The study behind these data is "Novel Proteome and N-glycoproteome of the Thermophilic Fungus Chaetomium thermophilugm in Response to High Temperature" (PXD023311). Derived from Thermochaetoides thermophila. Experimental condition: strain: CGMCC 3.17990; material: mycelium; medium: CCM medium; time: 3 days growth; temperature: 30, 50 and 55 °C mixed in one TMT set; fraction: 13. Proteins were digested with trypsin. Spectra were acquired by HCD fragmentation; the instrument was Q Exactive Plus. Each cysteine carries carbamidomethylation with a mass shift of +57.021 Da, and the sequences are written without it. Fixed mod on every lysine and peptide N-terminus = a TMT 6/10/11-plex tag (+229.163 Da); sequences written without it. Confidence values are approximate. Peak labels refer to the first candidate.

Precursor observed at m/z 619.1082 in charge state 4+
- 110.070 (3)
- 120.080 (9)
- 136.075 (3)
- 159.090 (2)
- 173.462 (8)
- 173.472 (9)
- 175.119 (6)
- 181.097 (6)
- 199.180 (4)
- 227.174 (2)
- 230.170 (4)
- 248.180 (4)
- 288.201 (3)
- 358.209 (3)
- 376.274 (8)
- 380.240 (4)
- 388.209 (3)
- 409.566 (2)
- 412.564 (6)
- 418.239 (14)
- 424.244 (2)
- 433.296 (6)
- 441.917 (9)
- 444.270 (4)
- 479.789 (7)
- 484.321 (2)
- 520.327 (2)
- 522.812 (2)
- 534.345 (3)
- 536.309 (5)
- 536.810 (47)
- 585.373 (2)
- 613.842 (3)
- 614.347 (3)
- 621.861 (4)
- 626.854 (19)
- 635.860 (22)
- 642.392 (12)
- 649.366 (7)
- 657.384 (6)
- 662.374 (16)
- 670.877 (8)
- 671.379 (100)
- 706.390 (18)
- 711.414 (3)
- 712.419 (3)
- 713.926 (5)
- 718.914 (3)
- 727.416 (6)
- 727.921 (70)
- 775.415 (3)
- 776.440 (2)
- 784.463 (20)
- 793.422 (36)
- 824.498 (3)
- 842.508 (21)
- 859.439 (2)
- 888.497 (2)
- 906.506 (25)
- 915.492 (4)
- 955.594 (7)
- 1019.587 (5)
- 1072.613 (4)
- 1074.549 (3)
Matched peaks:
ion	m/z
y1	175.119
y2	288.201
y5	649.366
y6	706.390
y7	793.422
y8	906.506
y9	1019.587
y17++	915.492
b3++	380.240
b4++	444.270
b5++	479.789
b6	1072.613
b6++	536.810
b8++	635.860
b9++	671.379
b10++	727.921
b11++	784.463
y4-CH4SO	484.321
y5-CH4SO	585.373
y6-CH4SO	642.392
y7-H2O	775.415
y7-H2O++	388.209
y8-CH4SO	842.508
y8-H2O	888.497
y9-CH4SO	955.594
b8-H2O++	626.854
b9-H2O++	662.374
b10-H2O++	718.914
int LL-CO	199.180
int LL	227.174
whole tag	230.170
Candidate sequences:
  GKDQANPTALLLSGTM(+15.99)LLR, probability 99%
Mass error: -4.2 ppm | Matched intensity: 75% | Bond coverage: 14 of 18 | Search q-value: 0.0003 | Source protein: Isocitrate dehydrogenase [NAD] subunit 1, mitochondrial (CTHT_0055800, G0SC38) | Location: 325-343 | Species: Chaetomium thermophilum | Neutral mass: 2472.404 Da | Order not shown by the fragments: G1-K2, P7-T8, T15-L17